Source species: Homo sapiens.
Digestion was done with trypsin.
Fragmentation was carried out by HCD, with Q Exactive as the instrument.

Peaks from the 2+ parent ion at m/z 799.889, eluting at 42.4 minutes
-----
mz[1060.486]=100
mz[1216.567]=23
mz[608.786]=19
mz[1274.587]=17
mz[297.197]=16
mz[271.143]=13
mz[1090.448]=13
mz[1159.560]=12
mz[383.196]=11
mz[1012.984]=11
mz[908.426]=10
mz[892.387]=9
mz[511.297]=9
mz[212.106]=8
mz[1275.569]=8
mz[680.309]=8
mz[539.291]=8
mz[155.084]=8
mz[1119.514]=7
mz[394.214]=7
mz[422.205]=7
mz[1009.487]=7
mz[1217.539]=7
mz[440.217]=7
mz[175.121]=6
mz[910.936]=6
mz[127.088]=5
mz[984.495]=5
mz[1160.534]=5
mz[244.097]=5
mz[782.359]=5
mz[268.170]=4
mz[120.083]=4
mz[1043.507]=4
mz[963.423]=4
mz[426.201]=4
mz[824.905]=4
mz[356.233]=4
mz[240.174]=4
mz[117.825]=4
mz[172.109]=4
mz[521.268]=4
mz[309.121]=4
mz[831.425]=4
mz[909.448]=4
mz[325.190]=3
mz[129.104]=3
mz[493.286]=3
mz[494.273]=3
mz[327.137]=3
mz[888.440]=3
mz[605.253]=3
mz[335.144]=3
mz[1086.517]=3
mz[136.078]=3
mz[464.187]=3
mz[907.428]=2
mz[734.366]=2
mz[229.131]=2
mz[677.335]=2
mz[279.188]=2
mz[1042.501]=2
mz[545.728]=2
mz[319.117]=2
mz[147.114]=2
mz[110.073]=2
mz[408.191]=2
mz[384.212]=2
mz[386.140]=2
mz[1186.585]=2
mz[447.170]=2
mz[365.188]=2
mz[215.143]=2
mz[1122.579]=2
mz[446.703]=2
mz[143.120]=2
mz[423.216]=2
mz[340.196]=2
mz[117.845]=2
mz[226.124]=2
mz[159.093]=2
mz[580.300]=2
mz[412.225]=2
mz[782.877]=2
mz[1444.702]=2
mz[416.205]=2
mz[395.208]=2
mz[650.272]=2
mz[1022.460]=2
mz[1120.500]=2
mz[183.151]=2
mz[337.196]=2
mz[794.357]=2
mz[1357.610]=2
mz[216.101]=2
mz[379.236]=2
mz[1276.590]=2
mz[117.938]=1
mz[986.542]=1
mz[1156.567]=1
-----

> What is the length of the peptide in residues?
Its length is 16 residues.

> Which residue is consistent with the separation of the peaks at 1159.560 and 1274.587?
They sit 115.027 apart, and that matches aspartate (D) (residue mass 115.027).

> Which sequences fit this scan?
  GPGIDVPAPDMSTGER: very strong

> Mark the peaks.
127.088: a2 | 155.084: b2 | 175.121: y1 | 212.106: b3 | 268.170: int PGI | 297.197: a4 | 325.190: b4 | 383.196: int PGID | 412.225: a5 | 422.205: b5-H2O | 440.217: b5 | 446.703: y8²⁺ | 511.297: a6 | 521.268: b6-H2O | 539.291: b6 | 680.309: y6 | 892.387: y8 | 963.423: y9 | 1060.486: y10 | 1119.514: b12-H2O | 1159.560: y11 | 1274.587: y12 | 1444.702: y14

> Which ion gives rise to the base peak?
Ion: y10. m/z: 1060.486. Corresponds to the last 10 residues (PAPDMSTGER), charge 1+.

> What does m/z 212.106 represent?
The peak at m/z 212.106 is b3: the first 3 residues (GPG), charge 1+.

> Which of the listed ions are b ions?
b2, b3, b4, b5 and b6.

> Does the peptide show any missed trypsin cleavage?
Zero.